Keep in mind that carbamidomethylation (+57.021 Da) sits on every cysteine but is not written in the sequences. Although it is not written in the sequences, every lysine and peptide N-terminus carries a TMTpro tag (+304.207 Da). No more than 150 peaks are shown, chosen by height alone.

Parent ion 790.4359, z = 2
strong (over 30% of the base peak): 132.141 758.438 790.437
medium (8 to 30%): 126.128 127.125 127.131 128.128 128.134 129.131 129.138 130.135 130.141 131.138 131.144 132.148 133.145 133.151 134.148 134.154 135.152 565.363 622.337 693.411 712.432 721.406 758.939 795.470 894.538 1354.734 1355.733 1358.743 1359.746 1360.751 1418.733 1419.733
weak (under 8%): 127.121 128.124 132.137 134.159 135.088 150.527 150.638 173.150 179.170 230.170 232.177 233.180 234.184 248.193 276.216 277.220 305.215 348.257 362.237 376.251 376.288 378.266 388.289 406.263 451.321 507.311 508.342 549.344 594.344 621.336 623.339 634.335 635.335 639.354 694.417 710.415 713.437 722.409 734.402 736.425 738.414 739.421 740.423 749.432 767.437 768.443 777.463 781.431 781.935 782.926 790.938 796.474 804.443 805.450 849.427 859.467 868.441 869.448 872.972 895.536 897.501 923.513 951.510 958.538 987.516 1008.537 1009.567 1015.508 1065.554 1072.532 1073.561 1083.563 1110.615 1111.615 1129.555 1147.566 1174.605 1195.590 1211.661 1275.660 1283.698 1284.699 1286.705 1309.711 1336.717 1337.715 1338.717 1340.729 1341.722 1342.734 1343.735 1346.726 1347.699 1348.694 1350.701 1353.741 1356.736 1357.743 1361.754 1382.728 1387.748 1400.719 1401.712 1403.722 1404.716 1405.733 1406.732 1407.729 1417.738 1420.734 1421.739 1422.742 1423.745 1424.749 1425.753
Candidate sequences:
- TTDVM[+15.9949]FGGK 99%
Modified residues: oxidation on M5 | Monoisotopic mass: 1578.8573 Da | Error: -0.0 ppm | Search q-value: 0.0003 | Species: Mus musculus | Neutral mass: 1578.857 Da | Stretches of unproven order: none
What each peak is: 451.321 y1 | 508.342 y2 | 565.363 y3 | 712.432 y4 | 859.467 y5 | 958.538 y6 | 1073.561 y7 | 1174.605 y8 | 406.263 b1 | 507.311 b2 | 622.337 b3 | 721.406 b4 | 868.441 b5 | 1015.508 b6 | 1072.532 b7 | 1129.555 b8 | 694.417 y4-H2O | 795.470 y5-CH4SO | 894.538 y6-CH4SO | 1009.567 y7-CH4SO | 1110.615 y8-CH4SO | 804.443 b5-CH4SO | 951.510 b6-CH4SO | 1008.537 b7-CH4SO | 1065.554 b8-CH4SO | 378.266 a1 | 594.344 a3 | 693.411 a4 | 987.516 a6 | 758.438 prec-CH4SO^2+ | 781.431 prec-H2O^2+ | 790.437 prec^2+ | 305.215 cleaved tag | 126.128 tag reporter | 127.121 tag reporter | 127.125 tag reporter | 127.131 tag reporter | 128.124 tag reporter | 128.128 tag reporter | 128.134 tag reporter | 129.131 tag reporter | 129.138 tag reporter | 130.135 tag reporter | 130.141 tag reporter | 131.138 tag reporter | 131.144 tag reporter | 132.137 tag reporter | 132.141 tag reporter | 132.148 tag reporter | 133.145 tag reporter | 133.151 tag reporter | 134.148 tag reporter | 134.154 tag reporter | 134.159 tag reporter | 135.152 tag reporter | 623.339 b3 iso1 | 713.437 y4 iso1 | 722.409 b4 iso1 | 758.939 prec-CH4SO^2+ iso1 | 781.935 prec-H2O^2+ iso1 | 790.938 prec^2+ iso1 | 796.474 y5-CH4SO iso1 | 805.450 b5-CH4SO iso1 | 869.448 b5 iso1 | 895.536 y6-CH4SO iso1 | 1111.615 y8-CH4SO iso1

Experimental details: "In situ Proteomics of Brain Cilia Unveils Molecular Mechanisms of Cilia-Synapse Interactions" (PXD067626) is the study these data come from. The sample derives from Mus musculus. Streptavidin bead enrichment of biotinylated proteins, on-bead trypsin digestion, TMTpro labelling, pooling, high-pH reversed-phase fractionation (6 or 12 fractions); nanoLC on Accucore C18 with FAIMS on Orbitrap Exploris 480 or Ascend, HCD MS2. Experimental condition: extract: streptavidin-enriched biotinylated proteins; fraction: fraction 7. Cleaved with trypsin. The spectra were recorded with HCD fragmentation.